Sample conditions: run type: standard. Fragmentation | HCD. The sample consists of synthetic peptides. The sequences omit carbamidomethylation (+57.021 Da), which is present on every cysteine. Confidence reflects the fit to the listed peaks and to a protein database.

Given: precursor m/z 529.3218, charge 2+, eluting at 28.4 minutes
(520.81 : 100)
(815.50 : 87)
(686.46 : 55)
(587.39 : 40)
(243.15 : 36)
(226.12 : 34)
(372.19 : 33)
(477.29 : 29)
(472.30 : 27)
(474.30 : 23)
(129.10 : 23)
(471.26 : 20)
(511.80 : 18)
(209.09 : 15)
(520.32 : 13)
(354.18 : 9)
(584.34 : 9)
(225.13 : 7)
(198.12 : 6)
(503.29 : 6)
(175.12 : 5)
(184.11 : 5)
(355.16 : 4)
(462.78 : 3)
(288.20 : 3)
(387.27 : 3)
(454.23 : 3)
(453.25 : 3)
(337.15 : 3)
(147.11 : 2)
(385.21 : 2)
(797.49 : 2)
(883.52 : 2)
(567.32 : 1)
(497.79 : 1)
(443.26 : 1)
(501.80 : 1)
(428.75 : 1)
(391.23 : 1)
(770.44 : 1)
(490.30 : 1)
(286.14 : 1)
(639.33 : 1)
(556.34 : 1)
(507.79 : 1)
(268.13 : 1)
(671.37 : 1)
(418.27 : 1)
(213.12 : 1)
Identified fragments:
175.12 y1
225.13 b2-H2O
226.12 b2-NH3
243.15 b2
288.20 y2
354.18 b3-H2O
355.16 b3-NH3
372.19 b3
387.27 y3
443.26 a4
453.25 b4-H2O
454.23 b4-NH3
471.26 b4
472.30 y8++
474.30 y4
520.32 precursor-H2O++
520.81 precursor-NH3++
556.34 a5
567.32 b5-NH3
584.34 b5
587.39 y5
671.37 b6
686.46 y6
770.44 b7
797.49 y7-H2O
815.50 y7
883.52 b8
Best hit: NKEVISVLR, firm
Modifications: none
Molecular formula: C46H84N14O14
Error: -0.1 ppm
Share of listed intensity explained: 81%
Bonds covered: 8 of 8
Measured neutral mass: 1056.629 Da